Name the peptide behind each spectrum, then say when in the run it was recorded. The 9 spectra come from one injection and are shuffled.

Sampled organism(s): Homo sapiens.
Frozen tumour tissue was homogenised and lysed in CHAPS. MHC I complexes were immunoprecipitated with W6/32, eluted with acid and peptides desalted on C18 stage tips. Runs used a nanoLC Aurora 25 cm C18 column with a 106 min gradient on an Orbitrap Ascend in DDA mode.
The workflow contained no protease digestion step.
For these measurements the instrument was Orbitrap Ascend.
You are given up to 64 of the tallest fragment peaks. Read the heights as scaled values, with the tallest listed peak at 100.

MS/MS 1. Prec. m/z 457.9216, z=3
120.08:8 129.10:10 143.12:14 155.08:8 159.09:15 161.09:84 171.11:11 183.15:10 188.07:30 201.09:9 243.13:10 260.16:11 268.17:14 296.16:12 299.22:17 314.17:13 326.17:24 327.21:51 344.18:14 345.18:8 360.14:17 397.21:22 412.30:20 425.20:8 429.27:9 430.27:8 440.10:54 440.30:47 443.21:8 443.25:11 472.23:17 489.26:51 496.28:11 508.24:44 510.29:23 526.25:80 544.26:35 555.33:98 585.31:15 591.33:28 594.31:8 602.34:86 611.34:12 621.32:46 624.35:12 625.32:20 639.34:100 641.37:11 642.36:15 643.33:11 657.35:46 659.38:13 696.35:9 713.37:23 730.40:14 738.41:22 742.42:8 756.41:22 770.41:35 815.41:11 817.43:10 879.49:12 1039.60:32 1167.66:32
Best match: RGIIDSQIRQW (almost certain, 99%)
Fragment assignments: 159.09 [immonium W], 299.22 [a3], 327.21 [b3], 412.30 [a4], 440.30 [b4], 472.23 [y3-NH3], 489.26 [y3], 555.33 [b5], 585.31 [y4-NH3], 602.34 [y4], 624.35 [b6-H2O], 642.36 [b6], 713.37 [y5-NH3], 730.40 [y5], 742.42 [a7], 770.41 [b7], 817.43 [y6], 1039.60 [b9], 1167.66 [b10]
Eluted at 71.9 min

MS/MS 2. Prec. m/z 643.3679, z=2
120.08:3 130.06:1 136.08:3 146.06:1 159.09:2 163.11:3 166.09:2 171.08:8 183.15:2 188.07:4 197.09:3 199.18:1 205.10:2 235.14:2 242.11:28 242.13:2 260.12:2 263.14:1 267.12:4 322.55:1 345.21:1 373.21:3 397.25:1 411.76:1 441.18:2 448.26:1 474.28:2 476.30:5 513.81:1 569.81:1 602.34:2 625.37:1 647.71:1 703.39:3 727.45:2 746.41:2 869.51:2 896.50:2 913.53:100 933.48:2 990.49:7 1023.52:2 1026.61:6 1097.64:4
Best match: STALPLTQLRW (almost certain, 99%)
Fragment assignments: 159.09 [immonium W], 171.08 [b2-H2O], 205.10 [y1], 242.11 [b3-H2O], 260.12 [b3], 345.21 [a4], 373.21 [b4], 448.26 [y7-H2O^2+], 474.28 [y3], 513.81 [y8^2+], 602.34 [y4], 703.39 [y5], 896.50 [y7-NH3], 913.53 [y7], 1026.61 [y8], 1097.64 [y9]
Eluted at 109.4 min

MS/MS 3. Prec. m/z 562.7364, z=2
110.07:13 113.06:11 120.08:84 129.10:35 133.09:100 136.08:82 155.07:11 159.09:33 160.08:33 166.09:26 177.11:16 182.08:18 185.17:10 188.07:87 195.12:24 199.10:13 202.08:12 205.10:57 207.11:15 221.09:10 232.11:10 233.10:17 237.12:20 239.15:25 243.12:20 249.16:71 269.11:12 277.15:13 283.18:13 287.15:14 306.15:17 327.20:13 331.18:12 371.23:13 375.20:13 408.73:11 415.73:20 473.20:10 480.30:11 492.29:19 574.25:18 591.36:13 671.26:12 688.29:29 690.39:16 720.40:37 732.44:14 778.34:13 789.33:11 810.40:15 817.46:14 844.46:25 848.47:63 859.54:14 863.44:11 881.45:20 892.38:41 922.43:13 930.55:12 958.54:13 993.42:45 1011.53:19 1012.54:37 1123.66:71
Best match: MTNGFHMTW (almost certain, 99%)
Fragment assignments: 110.07 [immonium H], 120.08 [immonium F], 159.09 [immonium W], 205.10 [y1], 233.10 [b2], 306.15 [y2], 473.20 [internal-GFHM], 574.25 [y4], 671.26 [b6-NH3], 688.29 [b6], 778.34 [y6], 892.38 [y7], 993.42 [y8]
Likely co-fragmented peptide: LYQEVFGRL, charge 2, m/z 562.81; its peaks: 277.15 [b2], 492.29 [y4], 591.36 [y5], 720.40 [y6], 848.47 [y7], 1011.53 [y8]
Eluted at 88.7 min

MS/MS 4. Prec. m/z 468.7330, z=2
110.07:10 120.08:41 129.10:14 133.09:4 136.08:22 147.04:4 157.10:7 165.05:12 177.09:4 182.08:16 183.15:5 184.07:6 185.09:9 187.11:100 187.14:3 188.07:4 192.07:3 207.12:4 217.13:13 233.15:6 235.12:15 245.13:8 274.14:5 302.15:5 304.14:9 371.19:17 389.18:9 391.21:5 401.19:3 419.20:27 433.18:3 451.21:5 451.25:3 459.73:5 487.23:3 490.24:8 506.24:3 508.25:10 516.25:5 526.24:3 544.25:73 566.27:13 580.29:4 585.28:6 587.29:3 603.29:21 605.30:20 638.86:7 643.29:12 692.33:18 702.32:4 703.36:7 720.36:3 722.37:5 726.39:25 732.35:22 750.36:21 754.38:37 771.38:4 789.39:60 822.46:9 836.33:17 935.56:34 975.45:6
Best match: FPSPHPSPA (almost certain, 99%)
Fragment assignments: 110.07 [immonium H], 120.08 [immonium F], 157.10 [internal-PS-CO], 185.09 [internal-PS], 187.11 [y2], 207.12 [internal-PH-CO], 217.13 [a2], 235.12 [internal-PH], 245.13 [b2], 274.14 [y3], 371.19 [y4], 419.20 [internal-PSPH], 459.73 [precursor-H2O^2+], 490.24 [y5-H2O], 508.25 [y5], 516.25 [internal-PSPHP], 566.27 [b5], 587.29 [y6-H2O], 603.29 [internal-PSPHPS], 605.30 [y6], 692.33 [y7], 722.37 [a7], 732.35 [b7-H2O], 750.36 [b7], 771.38 [y8-H2O], 789.39 [y8]
Eluted at 38.2 min

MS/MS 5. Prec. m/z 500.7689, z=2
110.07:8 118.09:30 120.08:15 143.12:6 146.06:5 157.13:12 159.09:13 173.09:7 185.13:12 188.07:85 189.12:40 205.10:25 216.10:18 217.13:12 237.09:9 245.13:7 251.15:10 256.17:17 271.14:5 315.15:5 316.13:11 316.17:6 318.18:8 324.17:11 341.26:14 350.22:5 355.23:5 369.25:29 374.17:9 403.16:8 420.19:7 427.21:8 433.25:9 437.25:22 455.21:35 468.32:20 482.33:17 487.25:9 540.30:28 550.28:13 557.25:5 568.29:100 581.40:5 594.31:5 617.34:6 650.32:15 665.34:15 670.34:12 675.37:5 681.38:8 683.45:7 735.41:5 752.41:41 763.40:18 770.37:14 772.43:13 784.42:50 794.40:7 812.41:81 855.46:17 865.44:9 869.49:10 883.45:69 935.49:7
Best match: MSVHLPFAV (almost certain, 99%)
Fragment assignments: 110.07 [immonium H], 118.09 [y1], 120.08 [immonium F], 189.12 [y2], 316.17 [internal-PFA], 318.18 [y3-H2O], 324.17 [b6-H2O^2+], 350.22 [internal-VHL], 427.21 [a4], 433.25 [y4], 437.25 [internal-SVHL], 455.21 [b4], 540.30 [a5], 550.28 [b5-H2O], 568.29 [b5], 665.34 [b6], 784.42 [a7], 794.40 [b7-H2O], 812.41 [b7], 855.46 [a8], 865.44 [b8-H2O], 869.49 [y8], 883.45 [b8]
Likely co-fragmented peptide: IAAIIVSQW, charge 2, m/z 500.80; its peaks: 185.13 [b2], 205.10 [y1], 256.17 [b3], 369.25 [b4], 420.19 [y3], 482.33 [b5], 581.40 [b6]
Eluted at 105.6 min

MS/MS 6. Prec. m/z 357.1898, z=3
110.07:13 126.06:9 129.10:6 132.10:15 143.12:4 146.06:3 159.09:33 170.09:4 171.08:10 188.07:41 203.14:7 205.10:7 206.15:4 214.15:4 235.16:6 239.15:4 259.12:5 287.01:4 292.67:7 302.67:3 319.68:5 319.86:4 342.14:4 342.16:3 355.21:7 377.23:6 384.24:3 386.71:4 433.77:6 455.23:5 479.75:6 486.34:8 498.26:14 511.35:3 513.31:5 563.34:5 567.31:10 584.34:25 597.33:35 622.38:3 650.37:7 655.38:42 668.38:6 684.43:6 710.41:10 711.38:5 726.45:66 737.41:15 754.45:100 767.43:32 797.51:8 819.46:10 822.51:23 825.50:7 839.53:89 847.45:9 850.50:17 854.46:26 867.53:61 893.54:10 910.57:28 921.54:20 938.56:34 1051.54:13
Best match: QSSGLVRHW (almost certain, 99%)
Fragment assignments: 110.07 [immonium H], 159.09 [immonium W], 205.10 [y1], 342.14 [b4-H2O], 342.16 [y2], 455.23 [b5-H2O], 498.26 [y3], 597.33 [y4], 710.41 [y5], 711.38 [b7-NH3], 767.43 [y6], 847.45 [b8-H2O], 854.46 [y7]
Likely co-fragmented peptide: RRRDAVIAL, charge 3, m/z 357.23; its peaks: 132.10 [y1], 203.14 [y2], 584.34 [b4], 655.38 [b5], 867.53 [b7], 938.56 [b8]
Eluted at 43.1 min

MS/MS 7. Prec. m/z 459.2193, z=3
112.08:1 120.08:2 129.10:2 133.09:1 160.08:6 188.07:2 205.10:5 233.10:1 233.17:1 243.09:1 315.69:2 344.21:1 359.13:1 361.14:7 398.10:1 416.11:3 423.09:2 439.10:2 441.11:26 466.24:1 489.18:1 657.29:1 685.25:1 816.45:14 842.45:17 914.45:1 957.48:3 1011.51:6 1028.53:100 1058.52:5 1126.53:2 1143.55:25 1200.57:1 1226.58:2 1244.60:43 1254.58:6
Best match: MTDPDEVARRW (almost certain, 99%)
Fragment assignments: 233.10 [b2], 344.21 [y5^2+], 466.24 [y7^2+], 816.45 [y6], 914.45 [y7-NH3], 1011.51 [y8-NH3], 1028.53 [y8], 1126.53 [y9-NH3], 1143.55 [y9], 1226.58 [y10-H2O], 1244.60 [y10]
Eluted at 60.4 min

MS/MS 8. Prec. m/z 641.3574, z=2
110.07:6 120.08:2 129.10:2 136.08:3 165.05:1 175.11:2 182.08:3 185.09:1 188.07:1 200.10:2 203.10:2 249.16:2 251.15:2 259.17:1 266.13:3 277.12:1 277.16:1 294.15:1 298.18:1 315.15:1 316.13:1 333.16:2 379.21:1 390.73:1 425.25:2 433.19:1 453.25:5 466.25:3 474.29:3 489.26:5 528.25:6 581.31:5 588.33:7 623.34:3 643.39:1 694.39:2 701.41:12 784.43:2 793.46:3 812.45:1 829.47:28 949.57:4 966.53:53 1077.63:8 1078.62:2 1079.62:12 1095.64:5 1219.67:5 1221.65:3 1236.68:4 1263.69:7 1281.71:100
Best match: TTIHQIVRQW (almost certain, 99%)
Fragment assignments: 110.07 [immonium H], 175.11 [a2], 185.09 [b2-H2O], 203.10 [b2], 251.15 [internal-IH], 266.13 [internal-HQ], 298.18 [b3-H2O], 315.15 [y2-H2O], 316.13 [y2-NH3], 333.16 [y2], 379.21 [internal-IHQ], 425.25 [a4], 453.25 [b4], 489.26 [y3], 581.31 [b5], 588.33 [y4], 694.39 [b6], 701.41 [y5], 793.46 [b7], 812.45 [y6-NH3], 829.47 [y6], 949.57 [b8], 966.53 [y7], 1077.63 [b9], 1079.62 [y8], 1281.71 [precursor]
Eluted at 66.1 min

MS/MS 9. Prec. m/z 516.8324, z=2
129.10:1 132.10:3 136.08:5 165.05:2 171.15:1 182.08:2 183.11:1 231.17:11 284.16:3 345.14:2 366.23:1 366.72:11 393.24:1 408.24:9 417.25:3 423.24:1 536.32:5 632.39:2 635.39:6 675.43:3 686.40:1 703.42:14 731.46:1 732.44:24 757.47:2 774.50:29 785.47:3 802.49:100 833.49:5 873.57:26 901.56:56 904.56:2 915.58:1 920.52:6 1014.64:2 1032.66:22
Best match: KTRVFAVVI (almost certain, 99%)
Fragment assignments: 132.10 [y1], 231.17 [y2], 393.24 [b7-NH3^2+], 417.25 [internal-VFAV], 632.39 [b5], 675.43 [a6], 686.40 [b6-NH3], 703.42 [b6], 774.50 [a7], 785.47 [b7-NH3], 802.49 [b7], 873.57 [a8], 901.56 [b8], 904.56 [y8], 1032.66 [precursor]
Eluted at 75.2 min